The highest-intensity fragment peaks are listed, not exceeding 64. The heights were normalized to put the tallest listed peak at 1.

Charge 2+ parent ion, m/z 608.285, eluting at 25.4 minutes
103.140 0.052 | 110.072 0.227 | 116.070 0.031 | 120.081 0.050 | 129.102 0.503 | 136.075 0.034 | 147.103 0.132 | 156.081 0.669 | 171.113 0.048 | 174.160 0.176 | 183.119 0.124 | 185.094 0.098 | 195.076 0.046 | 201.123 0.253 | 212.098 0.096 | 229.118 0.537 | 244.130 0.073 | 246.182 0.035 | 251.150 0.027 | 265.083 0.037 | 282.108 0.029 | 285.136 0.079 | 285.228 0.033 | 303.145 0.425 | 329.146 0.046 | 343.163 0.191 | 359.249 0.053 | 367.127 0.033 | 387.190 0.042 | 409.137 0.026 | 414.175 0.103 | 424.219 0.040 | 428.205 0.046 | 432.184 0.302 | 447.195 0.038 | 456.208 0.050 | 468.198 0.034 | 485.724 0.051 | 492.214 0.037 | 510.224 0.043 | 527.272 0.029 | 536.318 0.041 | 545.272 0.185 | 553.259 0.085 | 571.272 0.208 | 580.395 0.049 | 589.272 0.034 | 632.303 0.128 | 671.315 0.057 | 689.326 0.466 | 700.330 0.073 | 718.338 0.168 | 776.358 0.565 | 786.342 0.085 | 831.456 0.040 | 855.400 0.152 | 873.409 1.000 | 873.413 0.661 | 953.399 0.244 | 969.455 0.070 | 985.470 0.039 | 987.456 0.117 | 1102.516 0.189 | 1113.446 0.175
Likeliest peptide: LDNPSGSLEFH 99%
PTMs: none; Elemental formula: C53H78N14O19; Share of listed intensity explained: 53%; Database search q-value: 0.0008; Neutral mass: 1214.555 Da; Order taken from the database: L1-D2, F10-H11
Peak identities: y2 (303.15) | y3 (432.18) | y4 (545.27) | y5 (632.30) | y6 (689.33) | y7 (776.36) | y8 (873.41) | y9 (987.46) | b2 (229.12) | b3 (343.16) | y2-H2O (285.14) | y3-H2O (414.18) | y6-H2O (671.32) | y8-H2O (855.40) | y8-H2O^2+ (428.21) | b5-NH3 (510.22) | a2 (201.12) | int(PSGS) (329.15) | int(GSLE) (387.19) | int(PSGSLE) (571.27) | imm H (110.07) | imm F (120.08)

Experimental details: The proteins underwent trypsin digestion.